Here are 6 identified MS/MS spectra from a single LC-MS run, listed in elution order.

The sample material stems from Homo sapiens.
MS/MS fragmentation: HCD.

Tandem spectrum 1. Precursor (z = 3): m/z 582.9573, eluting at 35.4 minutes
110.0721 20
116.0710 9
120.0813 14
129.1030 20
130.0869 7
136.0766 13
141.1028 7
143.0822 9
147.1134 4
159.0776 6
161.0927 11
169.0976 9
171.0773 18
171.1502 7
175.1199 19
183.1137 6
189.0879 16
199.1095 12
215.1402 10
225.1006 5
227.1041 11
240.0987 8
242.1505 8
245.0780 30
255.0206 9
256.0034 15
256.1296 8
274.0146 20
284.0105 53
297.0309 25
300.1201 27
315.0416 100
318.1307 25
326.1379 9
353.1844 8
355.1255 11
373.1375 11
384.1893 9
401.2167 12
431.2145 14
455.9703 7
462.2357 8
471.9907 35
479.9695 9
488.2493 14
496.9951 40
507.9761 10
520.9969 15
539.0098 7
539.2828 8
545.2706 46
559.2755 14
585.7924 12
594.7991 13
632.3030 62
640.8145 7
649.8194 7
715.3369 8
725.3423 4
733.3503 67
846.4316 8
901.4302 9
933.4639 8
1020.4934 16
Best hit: STELQPASSLTSGSPER
P(correct): 99%
Cleavages seen: 13 of 16 | Protein's organism: Homo sapiens | Neutral mass: 1745.850 Da | Order not fixed by the main ion series: S1-T2, P6-A7, P15-E16
Fragment annotation: 141.1028 [PA-CO internal] | 159.0776 [AS internal] | 161.0927 [a2] | 169.0976 [PA internal] | 171.0773 [b2-H2O] | 175.1199 [y1] | 189.0879 [b2] | 199.1095 [PE-CO internal] | 215.1402 [LT internal] | 227.1041 [PE internal] | 242.1505 [LQ internal] | 256.1296 [PAS internal] | 300.1201 [b3-H2O] | 318.1307 [b3] | 384.1893 [y3-NH3] | 401.2167 [y3] | 431.2145 [b4] | 488.2493 [y4] | 545.2706 [y5] | 559.2755 [b5] | 585.7924 [y12-H2O++] | 594.7991 [y12++] | 632.3030 [y6] | 649.8194 [y13-H2O++] | 715.3369 [y7-H2O] | 733.3503 [y7] | 846.4316 [y8] | 901.4302 [b9] | 933.4639 [y9] | 1020.4934 [y10]

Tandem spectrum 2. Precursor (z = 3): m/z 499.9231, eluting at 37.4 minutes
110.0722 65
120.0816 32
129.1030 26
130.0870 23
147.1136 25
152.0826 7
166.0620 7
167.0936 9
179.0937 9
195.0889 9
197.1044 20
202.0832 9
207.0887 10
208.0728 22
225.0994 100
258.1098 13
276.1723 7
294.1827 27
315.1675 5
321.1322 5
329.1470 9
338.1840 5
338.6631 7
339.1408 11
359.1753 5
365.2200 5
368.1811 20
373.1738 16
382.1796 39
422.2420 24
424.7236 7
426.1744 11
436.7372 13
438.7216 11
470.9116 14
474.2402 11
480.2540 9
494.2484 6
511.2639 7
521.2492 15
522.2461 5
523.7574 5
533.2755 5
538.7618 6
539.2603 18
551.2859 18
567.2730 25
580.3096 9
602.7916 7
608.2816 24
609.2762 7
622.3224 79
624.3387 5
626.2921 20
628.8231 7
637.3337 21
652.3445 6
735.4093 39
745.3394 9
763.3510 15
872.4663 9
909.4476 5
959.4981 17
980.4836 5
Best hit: SHNSISHIAEGAFK
P(correct): 99%
Cleavages seen: 13 of 13 | Protein's organism: Homo sapiens | Neutral mass: 1496.747 Da | Order not fixed by the main ion series: none
Fragment annotation: 110.0722 [imm(H)] | 120.0816 [imm(F)] | 129.1030 [y1-H2O] | 130.0870 [y1-NH3] | 147.1136 [y1] | 197.1044 [a2] | 202.0832 [NS internal] | 207.0887 [b2-H2O] | 225.0994 [b2] | 258.1098 [AEG internal] | 276.1723 [y2-H2O] | 294.1827 [y2] | 315.1675 [NSI internal] | 321.1322 [b3-H2O] | 329.1470 [AEGA internal] | 338.1840 [ISH internal] | 339.1408 [b3] | 365.2200 [y3] | 373.1738 [b7-H2O++] | 382.1796 [b7++] | 422.2420 [y4] | 426.1744 [b4] | 436.7372 [y8++] | 438.7216 [b8++] | 470.9116 [y13+++] | 474.2402 [b9++] | 480.2540 [y9++] | 494.2484 [parent-NH3+++] | 511.2639 [a5] | 521.2492 [b5-H2O] | 533.2755 [y5-H2O] | 538.7618 [b10++] | 539.2603 [b5] | 551.2859 [y5] | 567.2730 [b11++] | 580.3096 [y11++] | 602.7916 [b12++] | 608.2816 [b6-H2O] | 622.3224 [y6] | 626.2921 [b6] | 628.8231 [y12-NH3++] | 637.3337 [y12++] | 735.4093 [y7] | 745.3394 [b7-H2O] | 763.3510 [b7] | 872.4663 [y8] | 959.4981 [y9]

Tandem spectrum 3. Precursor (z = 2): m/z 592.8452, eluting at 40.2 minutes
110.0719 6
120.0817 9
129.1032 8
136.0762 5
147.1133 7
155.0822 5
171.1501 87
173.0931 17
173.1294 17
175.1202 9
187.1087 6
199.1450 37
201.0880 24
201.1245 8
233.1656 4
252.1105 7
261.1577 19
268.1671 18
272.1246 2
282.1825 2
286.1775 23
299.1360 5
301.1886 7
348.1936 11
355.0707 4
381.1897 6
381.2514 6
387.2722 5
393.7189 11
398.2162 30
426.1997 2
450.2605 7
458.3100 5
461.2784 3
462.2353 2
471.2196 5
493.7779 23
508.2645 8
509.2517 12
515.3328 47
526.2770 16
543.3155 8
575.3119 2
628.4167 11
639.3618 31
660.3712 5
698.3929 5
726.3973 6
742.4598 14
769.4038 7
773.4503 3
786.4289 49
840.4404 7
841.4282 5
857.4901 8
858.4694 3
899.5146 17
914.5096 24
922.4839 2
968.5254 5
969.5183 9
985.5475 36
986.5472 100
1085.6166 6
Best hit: VVSLFLQHNK
P(correct): 99%
Cleavages seen: 9 of 9 | Protein's organism: Homo sapiens | Neutral mass: 1183.676 Da | Order not fixed by the main ion series: none
Fragment annotation: 110.0719 [imm(H)] | 120.0817 [imm(F)] | 129.1032 [y1-H2O] | 147.1133 [y1] | 171.1501 [a2] | 173.1294 [SL-CO internal] | 187.1087 [VS internal] | 199.1450 [b2] | 201.1245 [SL internal] | 252.1105 [HN internal] | 261.1577 [y2] | 268.1671 [b3-H2O] | 286.1775 [b3] | 348.1936 [SLF internal] | 381.1897 [y3-NH3] | 381.2514 [b4-H2O] | 393.7189 [y6++] | 398.2162 [y3] | 450.2605 [y7++] | 461.2784 [SLFL internal] | 493.7779 [y8++] | 508.2645 [y4-H2O] | 509.2517 [y4-NH3] | 526.2770 [y4] | 543.3155 [y9++] | 639.3618 [y5] | 769.4038 [y6-NH3] | 786.4289 [y6] | 899.5146 [y7] | 969.5183 [y8-NH3] | 986.5472 [y8] | 1085.6166 [y9]

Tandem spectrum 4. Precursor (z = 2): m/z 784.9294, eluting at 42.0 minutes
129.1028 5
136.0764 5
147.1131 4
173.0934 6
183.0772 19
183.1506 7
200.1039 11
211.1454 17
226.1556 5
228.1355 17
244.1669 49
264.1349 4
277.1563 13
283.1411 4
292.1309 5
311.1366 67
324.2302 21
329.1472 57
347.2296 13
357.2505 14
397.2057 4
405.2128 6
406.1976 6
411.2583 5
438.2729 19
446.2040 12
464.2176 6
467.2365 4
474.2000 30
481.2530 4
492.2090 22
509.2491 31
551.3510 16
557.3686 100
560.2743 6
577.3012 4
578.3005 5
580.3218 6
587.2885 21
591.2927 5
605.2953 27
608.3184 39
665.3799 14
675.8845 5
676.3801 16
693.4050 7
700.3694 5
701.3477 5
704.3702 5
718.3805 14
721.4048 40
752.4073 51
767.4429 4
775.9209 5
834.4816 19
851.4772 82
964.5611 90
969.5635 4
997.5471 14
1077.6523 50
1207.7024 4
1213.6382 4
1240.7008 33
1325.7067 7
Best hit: EAQYLLVSNGHLPK
P(correct): 99%
Cleavages seen: 9 of 13 | Protein's organism: Homo sapiens | Neutral mass: 1567.844 Da | Order not fixed by the main ion series: E1-Q3, N9-H11
Fragment annotation: 129.1028 [y1-H2O] | 136.0764 [imm(Y)] | 147.1131 [y1] | 173.0934 [a2] | 183.0772 [b2-H2O] | 183.1506 [LP-CO internal] | 200.1039 [AQ internal] | 211.1454 [LP internal] | 226.1556 [y2-H2O] | 244.1669 [y2] | 264.1349 [QY-CO internal] | 277.1563 [YL internal] | 292.1309 [QY internal] | 311.1366 [b3-H2O] | 329.1472 [b3] | 357.2505 [y3] | 405.2128 [QYL internal] | 464.2176 [a4] | 474.2000 [b4-H2O] | 492.2090 [b4] | 577.3012 [a5] | 587.2885 [b5-H2O] | 605.2953 [b5] | 665.3799 [y6] | 675.8845 [y12-H2O++] | 676.3801 [y12-NH3++] | 700.3694 [b6-H2O] | 701.3477 [b6-NH3] | 718.3805 [b6] | 752.4073 [y7] | 775.9209 [parent-H2O++] | 851.4772 [y8] | 964.5611 [y9] | 1077.6523 [y10] | 1240.7008 [y11]

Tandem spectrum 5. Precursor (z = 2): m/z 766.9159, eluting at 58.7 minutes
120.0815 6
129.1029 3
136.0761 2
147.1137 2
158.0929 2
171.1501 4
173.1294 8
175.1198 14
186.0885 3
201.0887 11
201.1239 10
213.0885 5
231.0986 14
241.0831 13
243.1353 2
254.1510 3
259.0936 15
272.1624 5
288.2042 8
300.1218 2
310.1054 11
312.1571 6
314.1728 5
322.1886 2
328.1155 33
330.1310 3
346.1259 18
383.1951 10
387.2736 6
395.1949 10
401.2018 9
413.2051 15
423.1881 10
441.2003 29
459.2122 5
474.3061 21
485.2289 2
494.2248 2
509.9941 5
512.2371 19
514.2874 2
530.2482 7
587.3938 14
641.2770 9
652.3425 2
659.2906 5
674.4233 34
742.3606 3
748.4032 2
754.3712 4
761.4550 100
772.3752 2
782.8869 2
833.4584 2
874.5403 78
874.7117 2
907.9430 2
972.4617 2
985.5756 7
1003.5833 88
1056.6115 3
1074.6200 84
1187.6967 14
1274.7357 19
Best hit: EESLAELSSLSVLR
P(correct): 99%
Cleavages seen: 12 of 13 | Protein's organism: Homo sapiens | Neutral mass: 1531.817 Da | Order not fixed by the main ion series: none
Fragment annotation: 158.0929 [y1-NH3] | 173.1294 [SL-CO internal] | 175.1198 [y1] | 201.0887 [AE internal] | 201.1239 [SL internal] | 231.0986 [a2] | 241.0831 [b2-H2O] | 243.1353 [EL internal] | 254.1510 [SLA-H2O internal] | 259.0936 [b2] | 272.1624 [SLA internal] | 288.2042 [y2] | 314.1728 [LAE internal] | 328.1155 [b3-H2O] | 346.1259 [b3] | 387.2736 [y3] | 401.2018 [ESLA internal] | 441.2003 [b4-H2O] | 459.2122 [b4] | 474.3061 [y4] | 512.2371 [b5-H2O] | 530.2482 [b5] | 587.3938 [y5] | 641.2770 [b6-H2O] | 659.2906 [b6] | 674.4233 [y6] | 754.3712 [b7-H2O] | 761.4550 [y7] | 772.3752 [b7] | 874.5403 [y8] | 985.5756 [y9-H2O] | 1003.5833 [y9] | 1056.6115 [y10-H2O] | 1074.6200 [y10] | 1187.6967 [y11] | 1274.7357 [y12]

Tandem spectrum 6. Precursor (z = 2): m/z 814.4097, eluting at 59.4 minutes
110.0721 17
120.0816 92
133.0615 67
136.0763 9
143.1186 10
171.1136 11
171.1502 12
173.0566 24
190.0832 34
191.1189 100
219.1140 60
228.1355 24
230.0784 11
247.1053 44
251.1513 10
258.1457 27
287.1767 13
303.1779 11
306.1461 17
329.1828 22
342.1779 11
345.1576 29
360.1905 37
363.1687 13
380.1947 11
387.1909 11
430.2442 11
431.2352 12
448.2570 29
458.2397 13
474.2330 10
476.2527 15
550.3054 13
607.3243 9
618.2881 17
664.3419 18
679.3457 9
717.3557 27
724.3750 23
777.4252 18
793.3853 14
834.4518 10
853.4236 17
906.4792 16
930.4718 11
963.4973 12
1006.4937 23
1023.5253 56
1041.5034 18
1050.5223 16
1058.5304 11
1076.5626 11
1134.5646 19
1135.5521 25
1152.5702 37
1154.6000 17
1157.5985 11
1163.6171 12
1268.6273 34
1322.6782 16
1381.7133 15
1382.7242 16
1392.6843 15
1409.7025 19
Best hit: AFSGLEGLEHLNLGGN
P(correct): 99%
Cleavages seen: 13 of 15 | Protein's organism: Homo sapiens | Neutral mass: 1626.805 Da | Order not fixed by the main ion series: A1-F2, G7-L8
Fragment annotation: 110.0721 [imm(H)] | 120.0816 [imm(F)] | 133.0615 [y1] | 143.1186 [GL-CO internal] | 171.1136 [GL internal] | 173.0566 [y2-NH3] | 190.0832 [y2] | 191.1189 [a2] | 219.1140 [b2] | 228.1355 [LN internal] | 230.0784 [y3-NH3] | 247.1053 [y3] | 251.1513 [HL internal] | 258.1457 [SGL internal] | 306.1461 [b3] | 342.1779 [y4-H2O] | 345.1576 [b4-H2O] | 360.1905 [y4] | 363.1687 [b4] | 380.1947 [LEH internal] | 387.1909 [SGLE internal] | 448.2570 [a5] | 458.2397 [b5-H2O] | 474.2330 [y5] | 476.2527 [b5] | 724.3750 [y7] | 853.4236 [y8] | 1006.4937 [y10-NH3] | 1023.5253 [y10] | 1041.5034 [b10] | 1134.5646 [y11-H2O] | 1135.5521 [y11-NH3] | 1152.5702 [y11] | 1154.6000 [b11] | 1268.6273 [b12] | 1322.6782 [y13] | 1381.7133 [b13] | 1382.7242 [b13 iso1] | 1392.6843 [y14-NH3] | 1409.7025 [y14]